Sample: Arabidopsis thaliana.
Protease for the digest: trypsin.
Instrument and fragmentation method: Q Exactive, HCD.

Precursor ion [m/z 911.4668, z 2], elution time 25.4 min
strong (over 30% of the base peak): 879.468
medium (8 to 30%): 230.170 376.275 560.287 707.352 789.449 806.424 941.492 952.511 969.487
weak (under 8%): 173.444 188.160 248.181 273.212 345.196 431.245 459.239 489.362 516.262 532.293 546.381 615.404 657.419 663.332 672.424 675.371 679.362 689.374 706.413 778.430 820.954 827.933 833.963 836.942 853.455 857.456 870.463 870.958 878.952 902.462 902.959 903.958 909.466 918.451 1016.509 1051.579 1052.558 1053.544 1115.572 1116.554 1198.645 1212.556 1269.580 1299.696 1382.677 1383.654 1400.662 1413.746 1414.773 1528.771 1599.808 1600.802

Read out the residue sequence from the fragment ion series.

With a charge of 2+, the precursor at m/z 911.4668 amounts to 1820.919 Da as a neutral molecule.

From a start of water plus a proton (19.018), the y ions read from the C-terminal end:
y1 376.275: +357.257 = K(+229.16)
y2 489.362: +113.087 = L/I
y3 546.381: +57.019 = G
y4 706.413: +160.032 = C(+57.02)
y6 1016.509: +310.096 = a gap, perhaps M(+15.99) + Y
y7 1115.572: +99.063 = V
Delta mass, final y ion to intact peptide (MH+): 706.35 = a gap (residues unknown)

Here is the b series, read from the N-terminus and starting from a proton (1.007):
b1 345.196: +344.189 = D with the terminal +229.16
b2 459.239: +114.043 = N
b3 560.287: +101.048 = T
b4 707.352: +147.065 = F
b5 806.424: +99.072 = V
b6 969.487: +163.063 = Y

From b 969.487, y 706.413 and the neutral mass: 147.03 = M(+15.99)

The peptide that matches is [TMT6plex]-DNTFVYM[Oxidation]C[Carbamidomethyl]GLK[TMT6plex], with a calculated mass of 1820.921 Da. These steps cannot tell L from I.

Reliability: 0.99
Matched peaks: 879.468 p-CH4SO^2, 806.424 b5, 707.352 b4, 230.170 cleaved tag, 952.511 y6-CH4SO, 376.275 y1, 789.449 y5-CH4SO, 560.287 b3, 969.487 b6, 941.492 a6, 345.196 b1, 706.413 y4, 679.362 a4, 546.381 y3, 1051.579 y7-CH4SO, 778.430 a5, 459.239 b2, 532.293 a3, 1198.645 y8-CH4SO, 1016.509 y6, 1269.580 b9-CH4SO, 902.959 p-NH3^2, 489.362 y2, 1212.556 b8-CH4SO, 431.245 a2, 1413.746 y10-CH4SO, 1299.696 y9-CH4SO, 902.462 p-H2O^2, 1115.572 y7